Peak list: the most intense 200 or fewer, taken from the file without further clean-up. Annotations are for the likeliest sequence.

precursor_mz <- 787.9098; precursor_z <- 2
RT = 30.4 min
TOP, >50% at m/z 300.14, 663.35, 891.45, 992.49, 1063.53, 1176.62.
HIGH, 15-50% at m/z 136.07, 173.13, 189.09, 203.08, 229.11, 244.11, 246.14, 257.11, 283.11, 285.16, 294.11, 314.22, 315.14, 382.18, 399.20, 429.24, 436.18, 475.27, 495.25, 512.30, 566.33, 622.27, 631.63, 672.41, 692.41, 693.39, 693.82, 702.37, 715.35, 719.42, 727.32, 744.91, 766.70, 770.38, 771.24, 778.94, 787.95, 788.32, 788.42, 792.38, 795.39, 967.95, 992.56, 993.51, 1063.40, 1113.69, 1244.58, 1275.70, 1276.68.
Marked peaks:
m/z 136.07: immonium Y
m/z 283.11: b3-NH3
m/z 285.16: int. GQV
m/z 300.14: b3
m/z 399.20: b4
m/z 495.25: b5-NH3
m/z 663.35: y5
m/z 693.39: y12-H2O 2+
m/z 702.37: y12 2+
m/z 792.38: y6
m/z 891.45: y7
m/z 992.49: y8
m/z 1063.53: y9
m/z 1176.62: y10
m/z 1275.70: y11
Proposed sequence: NGQVLATVEPYIDR (secure, 99%)
Modifications: none | Chemical formula: C69H111N19O23 | Monoisotopic mass: 1573.8100 Da | Share of listed intensity explained: 47% | Bonds covered: 8 of 13 | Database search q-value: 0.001 | Organism: Opisthorchis viverrini | Measured neutral mass: 1573.805 Da

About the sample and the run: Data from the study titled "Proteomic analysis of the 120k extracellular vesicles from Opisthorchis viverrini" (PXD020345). Organism of origin: Opisthorchis viverrini. Vesicles from adult fluke culture medium purified by ultracentrifugation and an iodixanol gradient; trypsin shaving, sonication cargo release, Triton/SDS membrane solubilisation; in-gel digestion (5 slices); Eksigent nanoLC C18, TripleTOF 6600, positive mode, information-dependent acquisition. Conditions of this sample: material: 120k extracellular vesicles from adult worm excretory/secretory products; medium: RPMI 1640 with 1% glucose; extract: surface peptides (trypsin shaving). The peptides result from digestion with trypsin. What were the spectra measured on? TripleTOF 6600.